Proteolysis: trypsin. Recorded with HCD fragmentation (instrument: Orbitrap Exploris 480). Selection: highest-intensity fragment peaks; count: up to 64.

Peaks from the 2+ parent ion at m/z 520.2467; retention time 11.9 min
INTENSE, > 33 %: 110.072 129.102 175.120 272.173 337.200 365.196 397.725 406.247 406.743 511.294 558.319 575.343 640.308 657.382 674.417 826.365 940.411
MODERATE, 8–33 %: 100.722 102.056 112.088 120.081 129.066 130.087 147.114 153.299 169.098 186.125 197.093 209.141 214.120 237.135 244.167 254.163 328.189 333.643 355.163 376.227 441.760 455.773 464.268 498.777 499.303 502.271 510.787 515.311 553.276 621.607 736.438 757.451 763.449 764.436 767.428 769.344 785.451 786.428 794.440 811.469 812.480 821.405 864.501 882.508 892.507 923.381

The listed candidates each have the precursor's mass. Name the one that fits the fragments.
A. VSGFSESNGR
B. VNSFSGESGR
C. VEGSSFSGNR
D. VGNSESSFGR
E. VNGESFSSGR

The answer is E, VNGESFSSGR. b and y ions matched: 2 for A, 4 for B, 2 for C, 4 for D and 7 for E.

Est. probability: 0.99
Ions assigned:
* 175.120 = y1
* 553.276 = y5
* 640.308 = y6
* 769.344 = y7
* 826.365 = y8
* 940.411 = y9
* 214.120 = b2
* 923.381 = y9-NH3
* 197.093 = b2-NH3
* 186.125 = a2
* 102.056 = immonium E
* 112.088 = immonium R-NH3
* 120.081 = immonium F